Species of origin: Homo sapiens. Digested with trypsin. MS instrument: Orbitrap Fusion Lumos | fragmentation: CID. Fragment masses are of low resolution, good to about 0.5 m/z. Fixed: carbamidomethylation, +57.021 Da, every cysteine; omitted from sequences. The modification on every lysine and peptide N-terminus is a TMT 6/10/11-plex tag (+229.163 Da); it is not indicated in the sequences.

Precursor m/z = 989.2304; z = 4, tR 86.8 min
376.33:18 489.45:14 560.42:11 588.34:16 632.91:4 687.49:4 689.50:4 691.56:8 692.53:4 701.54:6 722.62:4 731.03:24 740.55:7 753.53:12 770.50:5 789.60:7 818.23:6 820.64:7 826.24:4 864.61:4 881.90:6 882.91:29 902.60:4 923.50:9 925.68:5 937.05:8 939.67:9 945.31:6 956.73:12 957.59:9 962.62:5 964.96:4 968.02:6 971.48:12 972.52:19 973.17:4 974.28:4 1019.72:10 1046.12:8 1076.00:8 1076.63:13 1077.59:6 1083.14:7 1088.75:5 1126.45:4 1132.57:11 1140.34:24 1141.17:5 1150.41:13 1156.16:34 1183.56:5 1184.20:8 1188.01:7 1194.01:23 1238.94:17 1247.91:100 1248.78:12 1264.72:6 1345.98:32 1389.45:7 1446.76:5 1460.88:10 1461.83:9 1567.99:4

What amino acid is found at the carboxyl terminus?
Lysine [K].

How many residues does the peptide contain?
The peptide has 31 residues.

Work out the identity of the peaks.
376.33 y(1)+ | 489.45 y(2)+ | 560.42 y(3)+ | 632.91 y(9)++ | 689.50 b(11)++ | 691.56 y(4)+ | 692.53 y(4)+ M+1 | 731.03 y(11)++ | 740.55 b(5)+ | 753.53 b(12)++ | 902.60 y(14)++ | 939.67 b(15)++ | 1019.72 b(16)++ | 1076.00 b(17)++ | 1140.34 b(18)++ | 1183.56 b(19)++ | 1247.91 b(20)++ | 1264.72 y(9)+ | 1345.98 b(22)++ | 1389.45 b(23)++ | 1460.88 y(11)+ | 1461.83 y(11)+ M+1 | 1567.99 b(26)++

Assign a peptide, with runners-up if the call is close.
PNEGIPHSSQTQEQDCLQSQPVSNNEEMAIK, probability 99%

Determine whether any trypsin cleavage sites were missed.
No, none.

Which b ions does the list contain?
b5, b11, b12, b15, b16, b17, b18, b19, b20, b22, b23 and b26.

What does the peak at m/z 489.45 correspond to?
m/z 489.45, ion y(2)+, the last 2 residues (IK), charge 1+.